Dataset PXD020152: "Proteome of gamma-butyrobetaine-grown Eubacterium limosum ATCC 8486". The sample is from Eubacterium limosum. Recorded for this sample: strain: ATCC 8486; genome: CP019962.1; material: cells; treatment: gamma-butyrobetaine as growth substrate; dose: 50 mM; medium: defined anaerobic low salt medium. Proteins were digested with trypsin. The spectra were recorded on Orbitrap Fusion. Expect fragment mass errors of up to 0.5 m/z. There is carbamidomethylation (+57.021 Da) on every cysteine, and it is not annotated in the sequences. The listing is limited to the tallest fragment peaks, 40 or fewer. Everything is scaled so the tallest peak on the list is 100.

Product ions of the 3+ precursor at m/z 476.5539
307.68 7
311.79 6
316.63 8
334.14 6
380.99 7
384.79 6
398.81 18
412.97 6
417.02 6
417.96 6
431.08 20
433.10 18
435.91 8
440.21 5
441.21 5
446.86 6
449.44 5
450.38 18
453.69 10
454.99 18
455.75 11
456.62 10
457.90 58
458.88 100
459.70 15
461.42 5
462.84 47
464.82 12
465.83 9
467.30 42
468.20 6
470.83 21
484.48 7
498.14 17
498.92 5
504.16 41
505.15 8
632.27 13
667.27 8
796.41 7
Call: M(ox)KEVYEQAEER
Match probability: 0.99
Runners-up: nothing close
Modified residues: oxidation on M1
Formula: C59H94N16O23S
Calculated monoisotopic mass: 1426.6398 Da
Error: +0.0 ppm
Matched intensity: 34%
Backbone bonds with an ion: 3 of 10
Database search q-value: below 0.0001
Order taken from the database: M1-Y5, Q7-A8, E9-R11
Ion assignments: 316.63: y5²⁺, 334.14: b5²⁺, 398.81: b6²⁺, 433.10: y3, 453.69: b7-H2O²⁺ or y7-H2O²⁺, 462.84: y7²⁺ or b7²⁺, 470.83: prec-H2O³⁺, 498.14: b8²⁺, 504.16: y4 or b4, 632.27: y5, 667.27: b5, 796.41: b6